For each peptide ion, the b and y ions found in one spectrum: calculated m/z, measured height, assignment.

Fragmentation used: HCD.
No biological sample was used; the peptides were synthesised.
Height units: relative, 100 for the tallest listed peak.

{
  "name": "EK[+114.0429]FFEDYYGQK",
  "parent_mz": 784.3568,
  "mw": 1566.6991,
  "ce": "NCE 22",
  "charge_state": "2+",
  "mz": [147.113, 275.171, 332.193, 372.188, 495.256, 519.256, 658.320, 666.325, 719.836, 773.346, 795.367, 902.389, 910.394, 1049.457, 1073.457, 1196.526, 1236.521, 1421.601],
  "i": [8, 3, 22, 35, 16, 22, 18, 6, 14, 30, 6, 39, 5, 59, 4, 100, 7, 4],
  "assignment": ["y1", "y2", "y3", "b2", "y4", "b3", "y5", "b4", "y10^2+", "y6", "b5", "y7", "b6", "y8", "b7", "y9", "b8", "b10"]
}

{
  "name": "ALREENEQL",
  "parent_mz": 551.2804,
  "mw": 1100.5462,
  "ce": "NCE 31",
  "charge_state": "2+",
  "mz": [132.102, 185.128, 260.160, 341.230, 357.182, 421.704, 470.272, 599.315, 713.358, 842.400, 970.459],
  "i": [29, 8, 10, 12, 10, 29, 8, 38, 87, 100, 30],
  "assignment": ["y1", "b2", "y2", "b3", "b6^2+", "b7^2+", "b4", "b5", "b6", "b7", "b8"]
}

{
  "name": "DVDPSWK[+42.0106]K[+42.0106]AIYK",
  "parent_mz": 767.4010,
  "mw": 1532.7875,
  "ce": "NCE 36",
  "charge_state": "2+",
  "mz": [147.113, 215.103, 310.176, 330.130, 417.758, 423.260, 427.182, 494.297, 510.797, 554.313, 602.840, 664.403, 834.508, 1020.588, 1107.620, 1204.672, 1319.699],
  "i": [49, 72, 100, 25, 2, 27, 6, 48, 15, 2, 43, 84, 85, 52, 59, 38, 5],
  "assignment": ["y1", "b2", "y2", "b3", "y6^2+", "y3", "b4", "y4", "y7^2+", "y8^2+", "y9^2+", "y5", "y6", "y7", "y8", "y9", "y10"]
}

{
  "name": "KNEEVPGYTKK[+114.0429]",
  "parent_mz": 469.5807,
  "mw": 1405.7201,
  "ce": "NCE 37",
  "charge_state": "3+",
  "mz": [243.145, 251.119, 261.156, 372.188, 389.251, 404.222, 490.298, 501.230, 600.299, 653.362, 710.383, 754.373, 807.436, 917.436, 1164.589],
  "i": [32, 2, 48, 26, 58, 42, 57, 94, 89, 100, 78, 15, 42, 2, 6],
  "assignment": ["b2", "b4^2+", "y1", "b3", "y2", "y6^2+", "y3", "b4", "b5", "y4", "y5", "b7", "y6", "b8", "y9"]
}

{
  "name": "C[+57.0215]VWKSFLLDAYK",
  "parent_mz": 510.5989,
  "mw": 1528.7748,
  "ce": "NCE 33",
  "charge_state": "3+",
  "mz": [147.113, 260.106, 287.644, 305.166, 310.176, 331.160, 361.708, 381.213, 404.694, 446.186, 461.236, 496.240, 542.805, 574.281, 575.292, 609.324, 635.845, 661.313, 685.379, 722.408, 808.381, 869.477, 921.465, 956.509, 1084.604],
  "i": [39, 42, 2, 6, 37, 1, 2, 43, 6, 15, 1, 83, 16, 5, 3, 100, 18, 13, 4, 40, 23, 13, 12, 49, 8],
  "assignment": ["y1", "b2", "b4^2+", "y5^2+", "y2", "b5^2+", "y6^2+", "y3", "b6^2+", "b3", "b7^2+", "y4", "y9^2+", "b4", "b9^2+", "y5", "y10^2+", "b5", "y11^2+", "y6", "b6", "y7", "b7", "y8", "y9"]
}

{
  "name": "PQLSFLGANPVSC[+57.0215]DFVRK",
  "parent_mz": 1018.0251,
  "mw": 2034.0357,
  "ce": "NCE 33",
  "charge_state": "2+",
  "mz": [226.119, 303.214, 339.203, 402.282, 426.235, 549.351, 573.303, 664.378, 686.387, 814.446, 824.408, 848.927, 905.469, 911.440, 928.489, 969.499, 1010.509, 1107.562, 1221.604, 1292.642, 1349.663, 1462.747, 1609.816, 1696.848, 1809.932],
  "i": [100, 5, 37, 2, 15, 21, 12, 3, 6, 4, 6, 1, 2, 15, 5, 2, 4, 57, 35, 15, 67, 27, 13, 18, 9],
  "assignment": ["b2", "y2", "b3", "y3", "b4", "y4", "b5", "y5", "b6", "b8", "y6", "y15^2+", "y16^2+", "y7", "b9", "y17^2+", "y8", "y9", "y10", "y11", "y12", "y13", "y14", "y15", "y16"]
}

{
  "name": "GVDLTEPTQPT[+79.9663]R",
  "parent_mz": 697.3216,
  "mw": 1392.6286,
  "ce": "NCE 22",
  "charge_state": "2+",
  "mz": [175.119, 272.124, 385.208, 453.186, 486.256, 505.221, 561.763, 615.298, 619.277, 779.345, 908.387, 941.457, 1009.435, 1122.519, 1237.546],
  "i": [4, 21, 14, 21, 21, 3, 6, 33, 9, 100, 31, 12, 43, 5, 7],
  "assignment": ["y1", "b3", "b4", "y3", "b5", "y8^2+", "y9^2+", "b6", "y10^2+", "y6", "y7", "b9", "y8", "y9", "y10"]
}

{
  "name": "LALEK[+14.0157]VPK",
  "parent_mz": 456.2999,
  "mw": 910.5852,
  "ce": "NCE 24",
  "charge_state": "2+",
  "mz": [147.113, 185.128, 244.166, 298.213, 334.721, 343.234, 399.758, 427.255, 485.345, 569.366, 614.387, 668.434, 727.471, 798.508],
  "i": [8, 61, 42, 5, 4, 3, 68, 4, 14, 3, 34, 63, 100, 34],
  "assignment": ["y1", "b2", "y2", "b3", "b6^2+", "y3", "y7^2+", "b4", "y4", "b5", "y5", "b6", "y6", "y7"]
}

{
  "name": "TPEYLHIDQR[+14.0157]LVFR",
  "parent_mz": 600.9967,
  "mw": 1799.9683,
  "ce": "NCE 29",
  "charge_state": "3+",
  "mz": [175.119, 199.108, 328.150, 416.761, 474.275, 491.214, 530.817, 534.340, 599.346, 604.298, 655.888, 737.420, 741.357, 801.941, 832.515, 850.468, 854.441, 969.468],
  "i": [3, 11, 7, 100, 5, 4, 9, 1, 42, 3, 34, 42, 2, 46, 2, 12, 2, 12],
  "assignment": ["y1", "b2", "b3", "y6^2+", "y7^2+", "b4", "y8^2+", "y4", "y9^2+", "b5", "y10^2+", "y11^2+", "b6", "y12^2+", "y6", "y13^2+", "b7", "b8"]
}

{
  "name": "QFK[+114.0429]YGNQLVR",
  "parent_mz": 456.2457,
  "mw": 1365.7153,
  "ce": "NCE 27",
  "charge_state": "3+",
  "mz": [175.119, 194.139, 258.169, 274.187, 276.134, 315.190, 387.271, 425.233, 426.704, 515.330, 518.272, 546.301, 619.836, 629.373, 681.336, 686.394, 738.357, 849.458, 852.400],
  "i": [34, 2, 4, 85, 6, 3, 100, 2, 6, 57, 4, 14, 4, 17, 3, 24, 4, 10, 2],
  "assignment": ["y1", "y3^2+", "y4^2+", "y2", "b2", "y5^2+", "y3", "y7^2+", "b6^2+", "y4", "b3", "y8^2+", "y9^2+", "y5", "b4", "y6", "b5", "y7", "b6"]
}

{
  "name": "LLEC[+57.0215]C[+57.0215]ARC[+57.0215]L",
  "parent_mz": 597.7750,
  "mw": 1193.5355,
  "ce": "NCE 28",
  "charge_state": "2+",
  "mz": [132.102, 227.175, 292.133, 356.218, 420.170, 448.234, 484.691, 519.271, 532.228, 541.233, 679.301, 839.332, 903.418, 968.375, 1081.459],
  "i": [2, 34, 6, 5, 6, 11, 8, 13, 5, 7, 23, 50, 6, 100, 18],
  "assignment": ["y1", "b2", "y2", "b3", "y6^2+", "y3", "y7^2+", "y4", "b8^2+", "y8^2+", "y5", "y6", "b7", "y7", "y8"]
}

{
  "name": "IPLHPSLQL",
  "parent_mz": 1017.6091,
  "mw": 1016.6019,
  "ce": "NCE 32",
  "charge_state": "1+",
  "mz": [211.144, 260.160, 324.228, 373.245, 460.277, 461.287, 557.329, 558.340, 645.372, 694.388, 758.456, 807.472, 886.515, 904.525],
  "i": [10, 9, 5, 6, 2, 100, 72, 4, 13, 29, 17, 4, 19, 34],
  "assignment": ["b2", "y2", "b3", "y3", "y4", "b4", "y5", "b5", "b6", "y6", "b7", "y7", "b8", "y8"]
}